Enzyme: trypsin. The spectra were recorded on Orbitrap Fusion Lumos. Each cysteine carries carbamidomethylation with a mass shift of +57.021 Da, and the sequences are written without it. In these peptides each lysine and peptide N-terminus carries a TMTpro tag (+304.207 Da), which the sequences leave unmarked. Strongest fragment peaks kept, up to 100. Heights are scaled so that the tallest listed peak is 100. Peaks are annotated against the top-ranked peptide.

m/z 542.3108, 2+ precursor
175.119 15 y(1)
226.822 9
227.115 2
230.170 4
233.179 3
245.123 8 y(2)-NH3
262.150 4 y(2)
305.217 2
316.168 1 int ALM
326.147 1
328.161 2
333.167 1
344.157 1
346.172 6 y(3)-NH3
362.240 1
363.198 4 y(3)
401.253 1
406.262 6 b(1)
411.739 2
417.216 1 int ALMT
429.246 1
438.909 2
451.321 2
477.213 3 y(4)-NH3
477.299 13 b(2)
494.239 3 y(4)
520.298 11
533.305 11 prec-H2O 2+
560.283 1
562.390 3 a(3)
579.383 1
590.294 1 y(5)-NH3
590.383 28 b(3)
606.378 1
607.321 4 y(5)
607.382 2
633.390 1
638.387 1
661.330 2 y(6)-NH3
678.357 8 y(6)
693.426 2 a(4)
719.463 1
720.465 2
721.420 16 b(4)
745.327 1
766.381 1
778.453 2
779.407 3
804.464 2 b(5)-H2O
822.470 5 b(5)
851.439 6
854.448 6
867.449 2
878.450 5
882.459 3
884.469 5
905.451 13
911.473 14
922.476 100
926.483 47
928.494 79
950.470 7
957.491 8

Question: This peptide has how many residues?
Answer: Its length is 7 residues.

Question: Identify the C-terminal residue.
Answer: R, arginine.

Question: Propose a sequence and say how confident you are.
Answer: TALMTSR (confident, 99%)

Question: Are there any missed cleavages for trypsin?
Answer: Count: 0.

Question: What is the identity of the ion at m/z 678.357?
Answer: The peak at m/z 678.357 belongs to y(6), i.e. the last 6 residues (ALMTSR), charge 1+.

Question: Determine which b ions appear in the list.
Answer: b1, b2, b3, b4 and b5.